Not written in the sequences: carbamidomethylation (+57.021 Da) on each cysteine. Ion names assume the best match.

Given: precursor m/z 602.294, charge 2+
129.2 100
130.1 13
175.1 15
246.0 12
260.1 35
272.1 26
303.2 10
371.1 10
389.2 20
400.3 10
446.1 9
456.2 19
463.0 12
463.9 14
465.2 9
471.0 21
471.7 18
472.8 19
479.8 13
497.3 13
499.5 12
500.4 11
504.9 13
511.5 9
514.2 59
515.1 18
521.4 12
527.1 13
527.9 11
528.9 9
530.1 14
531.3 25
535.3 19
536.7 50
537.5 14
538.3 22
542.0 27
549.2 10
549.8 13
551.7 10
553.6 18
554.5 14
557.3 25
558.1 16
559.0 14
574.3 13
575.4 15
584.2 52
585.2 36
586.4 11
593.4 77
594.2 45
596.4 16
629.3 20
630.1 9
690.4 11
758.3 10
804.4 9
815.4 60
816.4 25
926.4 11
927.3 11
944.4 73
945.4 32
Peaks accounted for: y1 +R 175.1, y2 +P 272.1, y3 +K 400.3, y4 +N 514.2, y5 +N[+0.9840] 629.3, y6 +E 758.3, y7 +G 815.4, y8 +E 944.4, y8(2+) 472.8, y9(2+) +K 536.7, b2 +MK 260.1, b3 +E 389.2, b4 +G 446.1, b7 +EN[+0.9840]N 804.4, y4-17 497.3, y8-18 926.4, b3-18 371.1, parent-18(2+) 593.4, y4+i 515.1, y5+i 630.1, y7+i 816.4, y8+i 945.4
Rank 1: MKEGEN[+0.9840]NKPR
Probability: 95%
Other contenders: none
Molecular formula: C48H82N16O18S
Calculated mass: 1202.5714 Da
Bond coverage: 9 of 9
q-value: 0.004
Source protein: Chromobox protein homolog 5 (Cbx5, Q61686)
Organism: Mus musculus
Neutral mass: 1202.573 Da

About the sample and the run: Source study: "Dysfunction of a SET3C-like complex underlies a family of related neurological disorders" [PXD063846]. The sample was prepared from Mus musculus. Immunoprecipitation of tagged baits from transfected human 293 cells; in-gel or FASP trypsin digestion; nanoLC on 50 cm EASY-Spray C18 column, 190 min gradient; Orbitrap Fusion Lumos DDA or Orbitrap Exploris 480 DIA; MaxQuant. Proteins were proteolysed with trypsin. The experiment used HCD for fragmentation. Low-resolution MS/MS; allow 0.5 m/z on fragment masses.